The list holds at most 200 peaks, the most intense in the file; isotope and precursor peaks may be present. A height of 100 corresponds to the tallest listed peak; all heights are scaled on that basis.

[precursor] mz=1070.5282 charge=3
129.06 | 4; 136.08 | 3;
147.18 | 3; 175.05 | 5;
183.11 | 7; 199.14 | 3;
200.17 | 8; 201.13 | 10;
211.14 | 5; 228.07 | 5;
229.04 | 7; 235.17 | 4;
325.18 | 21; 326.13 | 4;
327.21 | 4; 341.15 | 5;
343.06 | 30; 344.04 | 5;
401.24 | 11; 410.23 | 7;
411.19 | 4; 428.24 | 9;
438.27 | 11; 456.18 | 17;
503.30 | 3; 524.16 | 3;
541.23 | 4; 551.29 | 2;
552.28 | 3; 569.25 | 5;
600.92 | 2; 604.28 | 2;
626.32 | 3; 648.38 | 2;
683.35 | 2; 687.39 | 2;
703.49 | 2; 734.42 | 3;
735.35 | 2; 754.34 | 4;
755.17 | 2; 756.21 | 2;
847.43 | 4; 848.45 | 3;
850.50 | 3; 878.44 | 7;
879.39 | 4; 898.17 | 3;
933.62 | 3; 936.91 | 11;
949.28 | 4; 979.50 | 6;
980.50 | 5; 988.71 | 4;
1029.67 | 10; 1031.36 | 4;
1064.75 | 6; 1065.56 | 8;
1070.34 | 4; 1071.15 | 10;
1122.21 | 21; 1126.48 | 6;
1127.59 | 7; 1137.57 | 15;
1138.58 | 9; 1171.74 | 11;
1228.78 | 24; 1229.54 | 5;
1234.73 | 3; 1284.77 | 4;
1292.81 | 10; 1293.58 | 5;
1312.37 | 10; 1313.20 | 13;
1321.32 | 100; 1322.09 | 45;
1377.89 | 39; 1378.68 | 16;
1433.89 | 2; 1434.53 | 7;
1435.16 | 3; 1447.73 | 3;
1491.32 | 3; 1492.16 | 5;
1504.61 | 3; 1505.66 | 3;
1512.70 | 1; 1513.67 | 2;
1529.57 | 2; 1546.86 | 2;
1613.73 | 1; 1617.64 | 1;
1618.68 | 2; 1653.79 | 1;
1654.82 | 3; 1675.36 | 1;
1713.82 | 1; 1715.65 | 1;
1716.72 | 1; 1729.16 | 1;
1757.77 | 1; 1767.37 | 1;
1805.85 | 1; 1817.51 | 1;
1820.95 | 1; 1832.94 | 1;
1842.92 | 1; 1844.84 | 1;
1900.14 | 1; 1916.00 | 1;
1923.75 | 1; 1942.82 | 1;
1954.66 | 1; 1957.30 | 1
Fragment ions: {"175.05": "y1", "401.24": "y3", "734.42": "y6", "878.44": "y8", "1137.57": "y11", "936.91": "y17 2+", "1029.67": "y18 2+", "1122.21": "y20 2+", "1171.74": "y21 2+", "1228.78": "y22 2+", "1292.81": "y23 2+", "1321.32": "y24 2+", "1377.89": "y25 2+", "1491.32": "y27 2+", "229.04": "b2", "343.06": "b3", "456.18": "b4", "626.32": "b6", "754.34": "b7", "1065.56": "b19 2+", "211.14": "b2-H2O", "325.18": "b3-H2O", "438.27": "b4-H2O", "551.29": "b5-H2O", "552.28": "b5-NH3", "428.24": "a4", "201.13": "y3 2+ or a2", "1312.37": "b24 2+ or y24-H2O 2+", "136.08": "immonium Y", "755.17": "b7 isotope", "879.39": "y8 isotope", "1138.58": "y11 isotope"}
ID: EVNLLGQNVNAWRGENYDGTTGSFADLLR
P(correct): 99%
Close rivals: none found
Elemental formula: C139H213N41O47; Precursor neutral mass: 3208.563 Da; Residues whose order the peaks leave open: E1-V2, N10-A11, R13-D18, G22-S23, F24-D26

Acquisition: Protease for the digest: trypsin. MS/MS on Orbitrap Fusion, fragmentation by HCD. Fragment m/z values are accurate only to about 0.5.